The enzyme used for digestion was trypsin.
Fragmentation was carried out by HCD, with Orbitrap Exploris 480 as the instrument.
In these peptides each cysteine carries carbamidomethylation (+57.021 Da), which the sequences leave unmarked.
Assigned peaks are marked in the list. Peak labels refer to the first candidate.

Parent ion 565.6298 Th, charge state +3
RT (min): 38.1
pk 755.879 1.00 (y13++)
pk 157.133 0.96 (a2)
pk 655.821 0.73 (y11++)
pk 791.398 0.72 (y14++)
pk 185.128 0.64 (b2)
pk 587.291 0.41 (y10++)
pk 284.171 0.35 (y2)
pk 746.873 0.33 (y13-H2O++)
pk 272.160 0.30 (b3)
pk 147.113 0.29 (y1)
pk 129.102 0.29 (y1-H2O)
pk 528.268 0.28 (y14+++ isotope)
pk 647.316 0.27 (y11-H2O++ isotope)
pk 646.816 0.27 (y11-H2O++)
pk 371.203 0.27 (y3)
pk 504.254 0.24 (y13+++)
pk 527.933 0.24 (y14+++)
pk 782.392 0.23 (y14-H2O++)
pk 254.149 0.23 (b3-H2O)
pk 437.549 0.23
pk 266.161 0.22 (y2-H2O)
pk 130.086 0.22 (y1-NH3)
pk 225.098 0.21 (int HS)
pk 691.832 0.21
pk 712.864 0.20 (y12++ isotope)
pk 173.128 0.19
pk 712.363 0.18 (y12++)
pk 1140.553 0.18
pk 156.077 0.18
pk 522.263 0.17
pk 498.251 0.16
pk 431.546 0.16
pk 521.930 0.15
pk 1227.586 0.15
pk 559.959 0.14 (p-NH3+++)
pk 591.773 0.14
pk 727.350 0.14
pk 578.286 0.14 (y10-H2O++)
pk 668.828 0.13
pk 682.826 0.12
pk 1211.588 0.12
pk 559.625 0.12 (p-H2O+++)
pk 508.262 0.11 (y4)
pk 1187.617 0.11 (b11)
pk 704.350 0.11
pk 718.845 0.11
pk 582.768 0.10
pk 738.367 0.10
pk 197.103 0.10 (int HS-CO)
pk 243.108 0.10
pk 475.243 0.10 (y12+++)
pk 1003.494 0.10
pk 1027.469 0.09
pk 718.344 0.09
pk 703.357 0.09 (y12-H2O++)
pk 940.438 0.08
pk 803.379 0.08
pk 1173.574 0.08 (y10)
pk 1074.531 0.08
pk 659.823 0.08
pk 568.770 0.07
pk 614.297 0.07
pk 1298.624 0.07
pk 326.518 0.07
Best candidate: LASLHTSRSAYHSHK [confident]
Mods: none
Matched intensity: 72%
Neutral mass: 1693.868 Da
Order not fixed by the main ion series: T6-Y11